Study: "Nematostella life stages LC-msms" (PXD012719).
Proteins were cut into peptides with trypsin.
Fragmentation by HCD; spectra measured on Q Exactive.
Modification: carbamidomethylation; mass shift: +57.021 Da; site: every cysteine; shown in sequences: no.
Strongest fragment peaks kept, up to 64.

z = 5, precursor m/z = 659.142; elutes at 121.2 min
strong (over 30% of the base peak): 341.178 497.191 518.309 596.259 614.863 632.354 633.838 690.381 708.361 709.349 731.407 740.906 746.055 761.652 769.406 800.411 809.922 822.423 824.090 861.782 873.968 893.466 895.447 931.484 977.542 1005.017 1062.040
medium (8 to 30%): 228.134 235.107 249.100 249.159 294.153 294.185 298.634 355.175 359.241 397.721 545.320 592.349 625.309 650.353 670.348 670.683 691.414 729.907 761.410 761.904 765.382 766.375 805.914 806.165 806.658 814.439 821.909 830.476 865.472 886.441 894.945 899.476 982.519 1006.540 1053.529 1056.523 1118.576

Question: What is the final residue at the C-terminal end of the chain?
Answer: It is arginine (R).

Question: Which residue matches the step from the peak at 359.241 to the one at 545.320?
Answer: Difference 186.079, in line with tryptophan (W) (residue mass 186.079).

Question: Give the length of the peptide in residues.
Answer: Residue count: 27.

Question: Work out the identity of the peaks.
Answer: y3 +ALR 359.24 | y4 +W 545.32 | y10^2 614.86 | y12^2 +TE 729.91 | y13^2 +C 809.92 | y14^2 +K 873.97 | y15^2 +D 931.48 | y16^2 +F 1005.02 | y16^3 670.35 | y17^2 +N 1062.04 | y17^3 708.36 | y18^2 +L 1118.58 | y18^3 746.06 | y19^3 +Y 800.41 | y20^3 +A 824.09 | y21^3 +L 861.78 | y22^3 +I 899.48 | b4 497.19 | b4^2 249.10 | b5 +V 596.26 | b5^2 298.63 | b6 +I 709.35 | b6^2 355.18 | b7 +L 822.42 | b8 +A 893.47 | b9 +Y 1056.52 | y17-NH3^2 1053.53 | a8 865.47 | LN internal 228.13 | AY internal 235.11 | y16^3+i 670.68

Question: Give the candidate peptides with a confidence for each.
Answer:
  ACQHVILAYLNFDKCTELRVESVWALR: high

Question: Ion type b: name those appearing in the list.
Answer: b4, b5, b6, b7, b8 and b9.

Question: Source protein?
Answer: Vitellogenin (NEMVEDRAFT_v1g205229, A7S177), residues 577 to 603.

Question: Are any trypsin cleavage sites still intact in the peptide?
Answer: Yes; the enzyme missed 2, after K14 and R19.